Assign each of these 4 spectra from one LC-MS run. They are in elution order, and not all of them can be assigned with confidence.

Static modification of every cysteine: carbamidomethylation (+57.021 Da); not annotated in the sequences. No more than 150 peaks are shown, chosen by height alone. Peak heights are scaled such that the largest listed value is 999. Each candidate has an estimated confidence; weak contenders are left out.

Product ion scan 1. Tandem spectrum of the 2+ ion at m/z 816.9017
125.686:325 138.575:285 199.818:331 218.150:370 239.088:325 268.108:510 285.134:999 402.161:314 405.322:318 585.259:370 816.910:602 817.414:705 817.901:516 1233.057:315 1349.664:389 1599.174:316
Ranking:
#1 FHNETAHFQGFVAK: 60%
Neutral mass: 1631.789 Da
Fragment annotation:
* 285.134 = b2
* 218.150 = y2
* 585.259 = b10++

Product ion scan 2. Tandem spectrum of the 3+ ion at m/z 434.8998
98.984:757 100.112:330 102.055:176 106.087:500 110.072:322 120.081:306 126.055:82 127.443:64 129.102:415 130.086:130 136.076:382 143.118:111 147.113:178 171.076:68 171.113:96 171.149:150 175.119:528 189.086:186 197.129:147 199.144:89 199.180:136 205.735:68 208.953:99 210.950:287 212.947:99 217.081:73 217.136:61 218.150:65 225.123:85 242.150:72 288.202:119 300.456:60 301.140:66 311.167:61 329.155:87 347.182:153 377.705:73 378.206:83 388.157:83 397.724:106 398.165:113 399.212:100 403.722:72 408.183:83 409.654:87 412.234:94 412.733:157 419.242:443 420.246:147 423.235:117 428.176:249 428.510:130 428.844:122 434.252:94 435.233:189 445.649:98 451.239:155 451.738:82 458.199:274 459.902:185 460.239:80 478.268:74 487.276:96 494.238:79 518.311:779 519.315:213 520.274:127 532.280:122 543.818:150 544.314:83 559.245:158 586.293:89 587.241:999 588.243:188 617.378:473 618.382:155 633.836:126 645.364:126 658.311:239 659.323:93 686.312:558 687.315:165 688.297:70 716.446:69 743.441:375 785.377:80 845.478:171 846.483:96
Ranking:
#1 RGDEEVVVMIR: 99%
Theoretical neutral mass: 1301.6762 Da; Neutral mass: 1301.678 Da
Fragment annotation:
* 587.241 = b5
* 518.311 = y4
* 686.312 = b6
* 175.119 = y1
* 617.378 = y5
* 419.242 = y3
* 458.199 = b4
* 658.311 = a6
* 519.315 = y4 isotope
* 588.243 = b5 isotope
* 102.055 = imm(E)
* 687.315 = b6 isotope
* 559.245 = a5
* 618.382 = y5 isotope
* 420.246 = y3 isotope
* 288.202 = y2
* 329.155 = b3
* 785.377 = b7
* 716.446 = y6

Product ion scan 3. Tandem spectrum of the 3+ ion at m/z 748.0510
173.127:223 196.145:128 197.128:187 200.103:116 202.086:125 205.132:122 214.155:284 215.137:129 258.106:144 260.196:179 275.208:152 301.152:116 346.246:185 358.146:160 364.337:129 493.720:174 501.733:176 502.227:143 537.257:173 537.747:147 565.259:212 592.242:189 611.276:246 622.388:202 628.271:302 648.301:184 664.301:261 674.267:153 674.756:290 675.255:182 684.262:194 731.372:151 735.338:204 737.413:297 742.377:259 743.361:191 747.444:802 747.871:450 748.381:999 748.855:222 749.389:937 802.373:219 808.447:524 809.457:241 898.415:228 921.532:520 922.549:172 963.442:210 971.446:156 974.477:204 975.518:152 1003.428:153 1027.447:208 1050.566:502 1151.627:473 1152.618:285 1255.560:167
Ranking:
#1 QATKQDFSNATELADYLAKK: 99%
Theoretical neutral mass: 2241.1277 Da; Neutral mass: 2241.131 Da
Fragment annotation:
* 808.447 = y7
* 921.532 = y8
* 1050.566 = y9
* 1151.627 = y10
* 737.413 = y6
* 742.377 = parent-NH3+++
* 809.457 = y7 isotope
* 802.373 = b7-NH3
* 622.388 = y5
* 346.246 = y3
* 501.733 = b9-H2O++
* 537.257 = b10-H2O++
* 1003.428 = b9-NH3
* 275.208 = y2
* 537.747 = b10-NH3++
* 502.227 = b9-NH3++
* 301.152 = b3
* 200.103 = b2

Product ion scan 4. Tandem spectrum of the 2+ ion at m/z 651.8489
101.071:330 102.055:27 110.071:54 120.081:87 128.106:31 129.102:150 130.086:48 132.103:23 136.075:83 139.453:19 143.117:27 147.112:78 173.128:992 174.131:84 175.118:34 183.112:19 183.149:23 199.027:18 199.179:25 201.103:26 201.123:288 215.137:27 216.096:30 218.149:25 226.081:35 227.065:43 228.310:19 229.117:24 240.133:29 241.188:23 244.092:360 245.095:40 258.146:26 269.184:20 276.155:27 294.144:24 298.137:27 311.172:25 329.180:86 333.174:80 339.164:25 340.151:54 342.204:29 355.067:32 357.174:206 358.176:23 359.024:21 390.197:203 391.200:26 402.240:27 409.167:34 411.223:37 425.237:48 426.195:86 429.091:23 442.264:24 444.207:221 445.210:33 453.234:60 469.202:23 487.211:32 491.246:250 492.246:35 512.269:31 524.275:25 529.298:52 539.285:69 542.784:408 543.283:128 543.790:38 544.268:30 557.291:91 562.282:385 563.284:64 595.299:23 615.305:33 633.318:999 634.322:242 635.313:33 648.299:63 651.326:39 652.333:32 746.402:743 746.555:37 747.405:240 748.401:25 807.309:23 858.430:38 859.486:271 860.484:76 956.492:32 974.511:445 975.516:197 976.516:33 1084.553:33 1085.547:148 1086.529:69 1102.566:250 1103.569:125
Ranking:
#1 SIQDLIAATGGEK: 99%
Theoretical neutral mass: 1301.6827 Da; Neutral mass: 1301.683 Da
Fragment annotation:
* 633.318 = y7
* 173.128 = a2
* 746.402 = y8
* 974.511 = y10
* 542.784 = y11-H2O++
* 562.282 = y6
* 244.092 = int(QD)
* 101.071 = imm(Q)
* 201.123 = b2
* 859.486 = y9
* 1102.566 = y11
* 491.246 = y5
* 634.322 = y7 isotope
* 747.405 = y8 isotope
* 444.207 = b4
* 357.174 = int(IQD)
* 390.197 = y4
* 975.516 = y10 isotope
* 129.102 = y1-H2O
* 1085.547 = y11-NH3
* 543.283 = y11-H2O++ isotope
* 1103.569 = y11 isotope
* 557.291 = b5
* 426.195 = b4-H2O
* 329.180 = b3
* 174.131 = a2 isotope
* 333.174 = y3
* 147.112 = y1
* 860.484 = y9 isotope
* 539.285 = b5-H2O
* 563.284 = y6 isotope
* 529.298 = a5
* 130.086 = y1-NH3
* 245.095 = int(QD) isotope
* 492.246 = y5 isotope
* 615.305 = y7-H2O
* 976.516 = y10 2nd isotope
* 1084.553 = y11-H2O
* 445.210 = b4 isotope
* 216.096 = int(TGG)
* 544.268 = y6-H2O
* 342.204 = int(DLI)
* 102.055 = imm(E)
* 276.155 = y2
* 258.146 = y2-H2O
* 391.200 = y4 isotope
* 311.172 = b3-H2O
* 229.117 = int(DL)
* 358.176 = int(IQD) isotope
* 183.112 = b2-H2O

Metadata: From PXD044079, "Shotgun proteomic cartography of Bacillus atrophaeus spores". Sample: Bacillus atrophaeus ATCC 9372. Proteins were subjected to digestion with trypsin. Acquired on Q Exactive HF.